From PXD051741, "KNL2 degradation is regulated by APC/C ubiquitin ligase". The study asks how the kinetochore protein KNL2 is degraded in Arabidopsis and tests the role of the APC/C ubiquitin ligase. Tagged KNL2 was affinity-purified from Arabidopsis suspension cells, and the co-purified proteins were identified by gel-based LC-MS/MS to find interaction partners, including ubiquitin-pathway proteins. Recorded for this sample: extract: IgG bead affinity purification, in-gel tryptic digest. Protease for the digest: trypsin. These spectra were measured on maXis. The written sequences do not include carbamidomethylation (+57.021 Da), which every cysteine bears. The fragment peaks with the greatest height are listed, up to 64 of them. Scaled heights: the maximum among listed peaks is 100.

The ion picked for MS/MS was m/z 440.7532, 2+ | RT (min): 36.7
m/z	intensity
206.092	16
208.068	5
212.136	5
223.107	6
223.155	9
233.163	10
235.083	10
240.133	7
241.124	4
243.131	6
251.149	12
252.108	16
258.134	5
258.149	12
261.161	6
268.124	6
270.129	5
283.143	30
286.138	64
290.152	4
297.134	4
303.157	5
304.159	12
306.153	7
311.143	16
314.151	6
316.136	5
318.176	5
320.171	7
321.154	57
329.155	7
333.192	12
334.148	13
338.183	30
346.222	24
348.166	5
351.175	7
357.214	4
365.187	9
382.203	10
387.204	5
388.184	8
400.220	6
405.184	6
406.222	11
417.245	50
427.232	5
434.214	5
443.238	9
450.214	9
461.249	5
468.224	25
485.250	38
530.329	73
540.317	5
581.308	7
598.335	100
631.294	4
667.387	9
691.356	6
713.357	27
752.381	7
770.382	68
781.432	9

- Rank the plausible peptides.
  * VNHLIER 0.98

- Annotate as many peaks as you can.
  y2+ 304.159; y3+ 417.245; y4+ 530.329; y5+ 667.387; y6+ 781.432; b3+ 351.175; y3-NH3+ 400.220; b3-NH3+ 334.148